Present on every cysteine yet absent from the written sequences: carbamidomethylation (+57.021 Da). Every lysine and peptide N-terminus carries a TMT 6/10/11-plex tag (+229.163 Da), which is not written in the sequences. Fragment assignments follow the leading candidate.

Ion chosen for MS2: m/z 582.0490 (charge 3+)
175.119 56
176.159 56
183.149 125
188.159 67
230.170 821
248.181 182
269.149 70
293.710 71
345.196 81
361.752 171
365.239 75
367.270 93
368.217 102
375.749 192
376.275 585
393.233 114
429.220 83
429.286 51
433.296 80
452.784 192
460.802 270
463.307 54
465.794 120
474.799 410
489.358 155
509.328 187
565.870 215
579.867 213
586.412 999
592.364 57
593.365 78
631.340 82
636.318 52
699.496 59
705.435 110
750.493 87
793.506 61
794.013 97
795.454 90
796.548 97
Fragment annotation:
- y3, 586.412
- intact tag, 230.170
- y1, 376.275
- b4++, 474.799
- b6++, 579.867
- b2++, 375.749
- y2, 489.358
- b4-H2O++, 465.794
- b1, 393.233
- y5, 796.548
- b2, 750.493
- a1, 365.239
- y3++, 293.710
- y4, 699.496
Candidates: {"YKPTPIPIK": 0.99}
Modified residues: only the fixed ones
Elemental formula: C76[13C]12H145N14[15N]3O18
Theoretical neutral mass: 1743.1267 Da
Mass error: -0.9 ppm
Intensity explained: 59%
Cleavages seen: 7 of 8
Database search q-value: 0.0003
Organism: Homo sapiens
Precursor neutral mass: 1743.125 Da

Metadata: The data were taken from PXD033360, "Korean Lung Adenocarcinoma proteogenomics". The biological source of the sample is Homo sapiens. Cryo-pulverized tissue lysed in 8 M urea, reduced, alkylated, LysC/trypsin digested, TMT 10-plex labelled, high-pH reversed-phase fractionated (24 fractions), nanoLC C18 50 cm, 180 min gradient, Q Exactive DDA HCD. Experimental condition: material: lung tissue; clinical group: never-smoker lung adenocarcinoma without EGFR or ALK alteration; extract: tryptic peptides, high-pH reversed-phase fraction, global proteome; fraction: 5. The protease here was trypsin. Spectra were recorded on Q Exactive using HCD fragmentation.